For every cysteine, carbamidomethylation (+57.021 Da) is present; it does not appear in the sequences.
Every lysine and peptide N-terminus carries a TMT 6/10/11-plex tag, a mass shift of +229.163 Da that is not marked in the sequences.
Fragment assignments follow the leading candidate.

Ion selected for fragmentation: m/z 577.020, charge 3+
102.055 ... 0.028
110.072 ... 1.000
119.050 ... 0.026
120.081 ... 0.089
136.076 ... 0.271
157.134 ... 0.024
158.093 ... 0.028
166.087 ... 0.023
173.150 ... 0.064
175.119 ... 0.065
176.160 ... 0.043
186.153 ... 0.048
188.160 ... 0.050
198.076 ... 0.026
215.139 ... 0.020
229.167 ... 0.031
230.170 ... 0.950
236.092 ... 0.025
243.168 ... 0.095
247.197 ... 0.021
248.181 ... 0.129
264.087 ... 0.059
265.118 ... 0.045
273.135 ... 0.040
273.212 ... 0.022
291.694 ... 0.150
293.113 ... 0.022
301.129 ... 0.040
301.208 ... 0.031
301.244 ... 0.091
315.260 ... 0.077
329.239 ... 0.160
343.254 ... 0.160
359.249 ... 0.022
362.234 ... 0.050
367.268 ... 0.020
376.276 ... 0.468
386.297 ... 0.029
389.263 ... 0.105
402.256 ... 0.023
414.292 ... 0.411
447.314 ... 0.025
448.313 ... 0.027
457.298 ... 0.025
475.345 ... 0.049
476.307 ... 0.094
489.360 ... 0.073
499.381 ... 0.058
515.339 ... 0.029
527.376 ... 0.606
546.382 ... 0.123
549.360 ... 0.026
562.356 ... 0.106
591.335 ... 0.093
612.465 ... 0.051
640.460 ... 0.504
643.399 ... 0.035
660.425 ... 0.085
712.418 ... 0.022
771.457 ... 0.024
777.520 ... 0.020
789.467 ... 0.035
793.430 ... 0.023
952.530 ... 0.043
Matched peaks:
376.276,y1
489.360,y2
546.382,y3
660.425,y4
789.467,y5
952.530,y6
343.254,b1
414.292,b2
527.376,b3
640.460,b4
777.520,b5
389.263,b5²⁺
359.249,y1-NH3
643.399,y4-NH3
771.457,y5-H2O
315.260,a1
386.297,a2
499.381,a3
612.465,a4
265.118,internal YE-CO
273.135,internal HY-CO
293.113,internal YE
301.129,internal HY
102.055,immonium E
110.072,immonium H
136.076,immonium Y
230.170,intact tag
Best match: IALLHYENGLK
P(correct): 99%
Other candidates: none in contention
Modifications: only the fixed ones
Chemical formula: C75[13C]8H135N17[15N]2O20
Theoretical neutral mass: 1728.0340 Da
Matched intensity: 73%
Cleavages seen: 10 of 10
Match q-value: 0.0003
From protein: Large ribosomal subunit protein uL2c (rpl2, Q4G362)
Protein positions: 91-101
Species: Emiliania huxleyi
Order not shown by the fragments: none

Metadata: The sample was obtained from Emiliania huxleyi. The proteins were cleaved with trypsin. The fragmentation method was HCD, and the measurements were made on Q Exactive HF.